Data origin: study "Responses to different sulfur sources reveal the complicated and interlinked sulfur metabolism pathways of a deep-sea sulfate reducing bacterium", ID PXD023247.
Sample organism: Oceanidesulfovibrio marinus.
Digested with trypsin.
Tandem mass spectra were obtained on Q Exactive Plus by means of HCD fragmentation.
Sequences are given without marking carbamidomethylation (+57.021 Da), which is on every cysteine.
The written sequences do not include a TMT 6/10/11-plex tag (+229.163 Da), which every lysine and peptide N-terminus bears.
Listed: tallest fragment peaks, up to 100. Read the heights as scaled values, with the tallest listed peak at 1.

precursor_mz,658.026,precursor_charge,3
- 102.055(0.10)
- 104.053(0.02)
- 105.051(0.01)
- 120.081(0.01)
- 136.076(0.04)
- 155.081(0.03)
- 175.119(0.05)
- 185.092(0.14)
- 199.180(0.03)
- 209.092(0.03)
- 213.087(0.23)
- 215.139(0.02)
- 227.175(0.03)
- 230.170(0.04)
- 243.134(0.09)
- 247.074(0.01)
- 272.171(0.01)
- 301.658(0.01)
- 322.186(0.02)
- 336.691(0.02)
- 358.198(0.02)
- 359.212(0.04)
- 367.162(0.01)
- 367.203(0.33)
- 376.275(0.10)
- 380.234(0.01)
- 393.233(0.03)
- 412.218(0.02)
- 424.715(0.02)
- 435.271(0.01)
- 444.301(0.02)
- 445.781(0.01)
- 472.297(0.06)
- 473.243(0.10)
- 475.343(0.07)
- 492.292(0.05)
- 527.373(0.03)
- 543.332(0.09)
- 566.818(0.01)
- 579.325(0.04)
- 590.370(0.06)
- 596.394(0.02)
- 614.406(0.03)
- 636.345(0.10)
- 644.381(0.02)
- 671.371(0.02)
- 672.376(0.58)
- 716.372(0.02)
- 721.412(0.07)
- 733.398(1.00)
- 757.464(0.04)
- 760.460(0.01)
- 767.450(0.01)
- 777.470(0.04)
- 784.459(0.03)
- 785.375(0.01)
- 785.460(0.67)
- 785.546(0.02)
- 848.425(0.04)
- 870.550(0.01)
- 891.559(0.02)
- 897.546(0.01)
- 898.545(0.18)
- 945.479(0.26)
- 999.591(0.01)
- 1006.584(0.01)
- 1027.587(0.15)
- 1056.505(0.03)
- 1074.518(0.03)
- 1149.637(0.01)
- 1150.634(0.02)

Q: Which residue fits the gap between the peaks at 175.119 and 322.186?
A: The two peaks differ by 147.067; this matches phenylalanine (F), residue mass 147.068.

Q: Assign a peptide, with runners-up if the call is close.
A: ELAELLEPDPGSGLFR
Assignment confidence: 0.99

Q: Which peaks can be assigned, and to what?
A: 102.055 (E immonium); 120.081 (F immonium); 155.081 (int PG); 175.119 (y1); 185.092 (int PD-28); 199.180 (int LL-28); 213.087 (int PD); 215.139 (int EL-28); 227.175 (int LL); 230.170 (tag ion); 243.134 (int EL); 322.186 (y2); 358.198 (y7-18^2); 359.212 (b1); 367.162 (int PDPG); 367.203 (y7^2); 412.218 (int PGSGL); 424.715 (y8^2); 435.271 (y3); 444.301 (a2); 472.297 (b2); 473.243 (y9^2); 492.292 (y4); 543.332 (b3); 579.325 (y5); 636.345 (y6); 644.381 (a4); 672.376 (b4); 716.372 (y7-17); 733.398 (y7); 757.464 (a5); 767.450 (b5-18); 785.460 (b5); 848.425 (y8); 870.550 (a6); 898.545 (b6); 945.479 (y9); 999.591 (a7); 1027.587 (b7); 1056.505 (y10-18); 1074.518 (y10)
Probable co-eluting peptide: ALISYLDSGVMDVK (3+), giving 376.275 (y1); 475.343 (y2); 527.373 (b3); 590.370 (y3); 614.406 (b4); 721.412 (y4); 777.470 (b5); 1149.637 (b9)